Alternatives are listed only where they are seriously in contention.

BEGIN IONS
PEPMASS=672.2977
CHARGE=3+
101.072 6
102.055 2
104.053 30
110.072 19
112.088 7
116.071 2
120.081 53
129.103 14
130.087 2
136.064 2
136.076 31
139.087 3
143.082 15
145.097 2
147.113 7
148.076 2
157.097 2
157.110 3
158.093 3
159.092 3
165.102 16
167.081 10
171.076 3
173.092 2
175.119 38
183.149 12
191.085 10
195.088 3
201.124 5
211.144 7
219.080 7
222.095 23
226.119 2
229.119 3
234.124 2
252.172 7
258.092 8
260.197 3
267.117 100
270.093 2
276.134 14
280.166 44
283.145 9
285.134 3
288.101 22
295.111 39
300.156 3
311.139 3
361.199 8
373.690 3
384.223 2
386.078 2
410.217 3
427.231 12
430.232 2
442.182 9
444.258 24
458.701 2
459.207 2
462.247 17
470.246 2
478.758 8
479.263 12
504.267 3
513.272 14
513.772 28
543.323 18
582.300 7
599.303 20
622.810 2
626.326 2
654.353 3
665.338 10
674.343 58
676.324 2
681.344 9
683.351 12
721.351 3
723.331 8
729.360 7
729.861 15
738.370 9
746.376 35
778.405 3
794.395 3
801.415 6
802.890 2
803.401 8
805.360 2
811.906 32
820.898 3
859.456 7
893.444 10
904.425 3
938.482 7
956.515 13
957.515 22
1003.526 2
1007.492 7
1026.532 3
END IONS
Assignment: MYFQPSRS[+79.9663]HEEVPTAR [strong, 95%]
Modifications: phosphorylation on S8 | Calculated monoisotopic mass: 2013.8768 Da | Precursor error: -2.7 ppm | Cleavages seen: 8 of 15 | Neutral mass: 2013.871 Da
Ions assigned:
y1 175.12
y4 444.26
y5 543.32
y7 801.42
y8 938.48
y12^2 723.33
b2 295.11
b3 442.18
y1-H2O 157.11
y1-NH3 158.09
y3-H2O^2 165.10
y4-NH3 427.23
y6-H2O 654.35
y9-H3PO4 1007.49
y10-H3PO4^2 582.30
y12-H3PO4^2 674.34
y13-H3PO4^2 738.37
y14-H3PO4^2 811.91
y15-H3PO4^2 893.44
a2 267.12
internal TA-CO 145.10
internal TA 173.09
internal EV-CO 201.12
internal QP 226.12
internal EV 229.12
internal FQ 276.13
internal YF-CO 283.15
internal YF 311.14
immonium Q 101.07
immonium E 102.06
immonium M 104.05
immonium H 110.07
immonium R-NH3 112.09
immonium F 120.08
immonium Y 136.08

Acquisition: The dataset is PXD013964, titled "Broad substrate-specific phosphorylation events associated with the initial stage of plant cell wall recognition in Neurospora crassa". The biological source of the sample is Neurospora crassa. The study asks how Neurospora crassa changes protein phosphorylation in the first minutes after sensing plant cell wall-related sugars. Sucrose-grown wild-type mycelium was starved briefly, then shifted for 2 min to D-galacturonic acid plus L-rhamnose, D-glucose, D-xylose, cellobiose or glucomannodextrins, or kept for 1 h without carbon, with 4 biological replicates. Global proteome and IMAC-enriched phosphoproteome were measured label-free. Sample conditions: strain: FGSC 2489; genotype: wild type; medium: Vogel's salts, pre-grown on 2% sucrose; treatment: no carbon; time: 1 hour; extract: IMAC phosphopeptide enrichment. Acquisition was done on Q Exactive.